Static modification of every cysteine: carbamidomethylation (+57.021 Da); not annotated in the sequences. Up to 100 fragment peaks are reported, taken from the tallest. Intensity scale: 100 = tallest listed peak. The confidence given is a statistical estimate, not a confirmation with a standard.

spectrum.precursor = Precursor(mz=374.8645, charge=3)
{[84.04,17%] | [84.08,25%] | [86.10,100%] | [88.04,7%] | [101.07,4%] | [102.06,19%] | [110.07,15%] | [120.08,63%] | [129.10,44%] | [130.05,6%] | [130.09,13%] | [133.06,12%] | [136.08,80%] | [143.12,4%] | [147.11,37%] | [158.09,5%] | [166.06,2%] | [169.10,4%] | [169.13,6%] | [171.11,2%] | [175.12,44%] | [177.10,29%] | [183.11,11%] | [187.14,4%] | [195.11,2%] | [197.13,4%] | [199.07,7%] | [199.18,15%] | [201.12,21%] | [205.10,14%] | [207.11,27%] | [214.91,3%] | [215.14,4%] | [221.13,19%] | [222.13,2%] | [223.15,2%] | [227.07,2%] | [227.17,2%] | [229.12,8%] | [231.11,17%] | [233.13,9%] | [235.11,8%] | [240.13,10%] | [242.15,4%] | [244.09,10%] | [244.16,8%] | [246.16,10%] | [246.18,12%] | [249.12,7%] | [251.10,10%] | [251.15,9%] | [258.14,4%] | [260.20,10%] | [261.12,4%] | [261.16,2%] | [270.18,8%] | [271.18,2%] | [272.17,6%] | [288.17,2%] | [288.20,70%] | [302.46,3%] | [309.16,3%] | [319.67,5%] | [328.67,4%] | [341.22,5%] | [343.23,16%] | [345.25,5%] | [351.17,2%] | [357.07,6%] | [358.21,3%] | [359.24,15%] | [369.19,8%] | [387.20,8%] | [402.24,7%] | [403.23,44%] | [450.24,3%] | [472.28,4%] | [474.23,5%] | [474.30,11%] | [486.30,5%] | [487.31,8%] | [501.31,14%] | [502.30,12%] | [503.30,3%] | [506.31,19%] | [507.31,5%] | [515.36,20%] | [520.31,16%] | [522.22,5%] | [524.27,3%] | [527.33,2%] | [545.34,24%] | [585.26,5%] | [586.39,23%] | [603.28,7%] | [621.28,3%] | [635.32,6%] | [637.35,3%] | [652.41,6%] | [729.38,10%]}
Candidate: EKFSEVDIR
How sure: 99%
Runners-up: none close
Modifications: none
Theoretical neutral mass: 1121.5717 Da
Intensity explained: 36%
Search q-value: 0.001
From protein: Small ribosomal subunit protein uS9 (100680414, A0A7M7GEU6)
Organism: Nasonia vitripennis
Explained peaks:
84.04: Imm-E-H2O
84.08: Imm-K-NH3
86.10: Imm-L/I
88.04: Imm-D
102.06: a1
120.08: Imm-F
158.09: y1-NH3
175.12: y1
240.13: b2-H2O
258.14: b2
271.18: y2-NH3
288.20: y2
369.19: precursor-NH3^3
387.20: b3-H2O
403.23: y3
474.23: b4-H2O
502.30: y4
603.28: b5-H2O
621.28: b5

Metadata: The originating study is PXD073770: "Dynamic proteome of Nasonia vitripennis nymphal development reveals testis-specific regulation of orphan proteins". Sample organism: Nasonia vitripennis. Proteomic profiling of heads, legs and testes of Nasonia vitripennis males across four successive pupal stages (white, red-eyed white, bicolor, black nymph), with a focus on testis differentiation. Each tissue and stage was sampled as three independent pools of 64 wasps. The proteins had been digested by trypsin. MS/MS acquired on Q Exactive HF.